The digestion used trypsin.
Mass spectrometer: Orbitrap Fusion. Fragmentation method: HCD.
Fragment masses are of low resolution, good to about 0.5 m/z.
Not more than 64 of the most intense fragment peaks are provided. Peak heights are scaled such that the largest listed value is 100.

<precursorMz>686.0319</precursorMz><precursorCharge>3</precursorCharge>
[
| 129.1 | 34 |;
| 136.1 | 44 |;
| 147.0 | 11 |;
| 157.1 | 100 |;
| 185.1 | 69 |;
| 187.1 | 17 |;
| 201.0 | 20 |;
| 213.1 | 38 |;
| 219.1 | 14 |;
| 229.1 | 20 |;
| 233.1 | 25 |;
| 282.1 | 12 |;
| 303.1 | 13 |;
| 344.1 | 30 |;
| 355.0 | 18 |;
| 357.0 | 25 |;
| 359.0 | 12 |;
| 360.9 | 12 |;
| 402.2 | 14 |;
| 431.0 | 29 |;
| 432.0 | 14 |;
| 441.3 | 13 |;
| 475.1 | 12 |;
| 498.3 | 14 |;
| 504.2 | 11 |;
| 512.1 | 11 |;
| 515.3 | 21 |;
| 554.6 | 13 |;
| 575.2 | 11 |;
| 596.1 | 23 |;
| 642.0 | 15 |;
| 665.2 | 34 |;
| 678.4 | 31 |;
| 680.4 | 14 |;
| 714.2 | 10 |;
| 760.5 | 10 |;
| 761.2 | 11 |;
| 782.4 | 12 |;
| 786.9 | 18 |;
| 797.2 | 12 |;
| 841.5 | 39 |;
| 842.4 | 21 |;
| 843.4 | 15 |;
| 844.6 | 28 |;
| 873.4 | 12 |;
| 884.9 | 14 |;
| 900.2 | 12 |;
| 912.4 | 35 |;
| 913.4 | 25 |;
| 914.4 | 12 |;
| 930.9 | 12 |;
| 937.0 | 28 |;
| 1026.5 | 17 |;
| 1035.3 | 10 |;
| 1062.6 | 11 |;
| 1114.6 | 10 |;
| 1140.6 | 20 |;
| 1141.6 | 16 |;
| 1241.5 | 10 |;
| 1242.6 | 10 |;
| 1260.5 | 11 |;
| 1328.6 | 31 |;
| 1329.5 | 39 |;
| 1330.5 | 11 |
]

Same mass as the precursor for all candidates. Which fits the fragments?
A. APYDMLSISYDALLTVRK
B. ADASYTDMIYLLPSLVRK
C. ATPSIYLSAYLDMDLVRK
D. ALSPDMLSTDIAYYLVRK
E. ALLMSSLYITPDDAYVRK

Answer: D
Matched b and y ions stand at 4 for A, 6 for B, 6 for C, 15 for D and 5 for E.

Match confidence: 99%
Ion assignments: 136.1 = imm. Y; 147.0 = y_1+; 157.1 = a_2+; 185.1 = b_2+; 303.1 = y_2+; 402.2 = y_3+; 498.3 = y_4-NH3+; 515.3 = y_4+; 665.2 = y_11++; 678.4 = y_5+; 786.9 = y_13++; 841.5 = y_6+; 842.4 = y_6+ M+1; 844.6 = y_14++; 912.4 = y_7+; 913.4 = y_7+ M+1; 937.0 = y_16++; 1140.6 = y_9+; 1141.6 = y_9+ M+1; 1241.5 = y_10+; 1328.6 = y_11+